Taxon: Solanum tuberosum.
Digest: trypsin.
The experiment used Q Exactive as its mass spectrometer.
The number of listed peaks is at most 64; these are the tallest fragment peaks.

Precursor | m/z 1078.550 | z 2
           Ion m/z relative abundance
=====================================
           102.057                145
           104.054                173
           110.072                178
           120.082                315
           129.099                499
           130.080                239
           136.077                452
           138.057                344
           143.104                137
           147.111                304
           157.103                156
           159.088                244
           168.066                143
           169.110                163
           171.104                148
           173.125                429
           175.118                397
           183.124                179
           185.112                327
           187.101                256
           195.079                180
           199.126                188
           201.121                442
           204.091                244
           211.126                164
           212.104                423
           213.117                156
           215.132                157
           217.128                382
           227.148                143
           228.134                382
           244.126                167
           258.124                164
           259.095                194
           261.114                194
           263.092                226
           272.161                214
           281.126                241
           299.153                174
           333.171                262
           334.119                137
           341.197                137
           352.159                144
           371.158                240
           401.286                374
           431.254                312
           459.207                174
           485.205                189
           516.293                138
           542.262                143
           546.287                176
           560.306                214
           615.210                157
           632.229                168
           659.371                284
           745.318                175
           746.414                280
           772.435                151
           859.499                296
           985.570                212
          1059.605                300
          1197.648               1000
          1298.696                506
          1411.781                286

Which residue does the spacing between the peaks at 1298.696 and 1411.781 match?
A gap of 113.085 fits leucine or isoleucine (L/I), residue mass 113.084.

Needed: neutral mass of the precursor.
2155.085 Da, found by subtracting 1.00728 from the m/z and multiplying the difference by 2.

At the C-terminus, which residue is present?
Arginine, symbol R.

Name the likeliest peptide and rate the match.
NPSADM[+15.9949]LLTPDELNLDLIR
Match confidence: firm

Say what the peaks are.
104.05 imm M, 175.12 y1, 195.08 b2-17, 212.10 b2, 281.13 b3-18, 352.16 b4-18, 371.16 internal-PSAD, 401.29 y3, 485.21 b5, 615.21 b6-17, 632.23 b6, 745.32 b7, 985.57 y8, 1197.65 y10, 1298.70 y11, 1411.78 y12

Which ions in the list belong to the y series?
y1, y3, y8, y10, y11 and y12.

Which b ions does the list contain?
b2, b5, b6 and b7.

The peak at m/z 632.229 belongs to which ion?
m/z: 632.229 | Ion: b6 | Description: the first 6 residues (NPSADM), charge 1+

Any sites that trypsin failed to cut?
None were missed.